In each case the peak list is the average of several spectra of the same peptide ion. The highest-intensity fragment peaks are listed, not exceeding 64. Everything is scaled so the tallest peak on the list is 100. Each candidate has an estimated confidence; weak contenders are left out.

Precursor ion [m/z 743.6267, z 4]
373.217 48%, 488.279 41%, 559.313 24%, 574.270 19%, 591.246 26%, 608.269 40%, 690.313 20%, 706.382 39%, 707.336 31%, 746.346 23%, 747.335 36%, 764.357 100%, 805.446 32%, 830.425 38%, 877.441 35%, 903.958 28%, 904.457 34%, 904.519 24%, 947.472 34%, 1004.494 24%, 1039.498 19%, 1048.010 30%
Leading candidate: QHEVNVGISNSFGFGGHNSVVVFAPFKP [fairly high]
Modifications: none; Matched intensity: 100%; Bonds covered: 13 of 27; Order not shown by the fragments: Q1-N5, G13-V20, P25-P28
Ions assigned:
764.357,b7
373.217,y3-H2O
488.279,y4
608.269,b5
706.382,y6
830.425,y16²⁺
747.335,b7-NH3
877.441,b8
904.457,y17²⁺+i
947.472,y18²⁺
805.446,y7
707.336,b6
1048.010,y20²⁺
903.958,y17²⁺
591.246,b5-NH3
559.313,y5
904.519,y8
1004.494,y19²⁺
746.346,b7-H2O
690.313,b6-NH3
1039.498,y20-NH3²⁺
574.270,b11-H2O²⁺

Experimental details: This one is from Zea mays. Fragmentation = CID.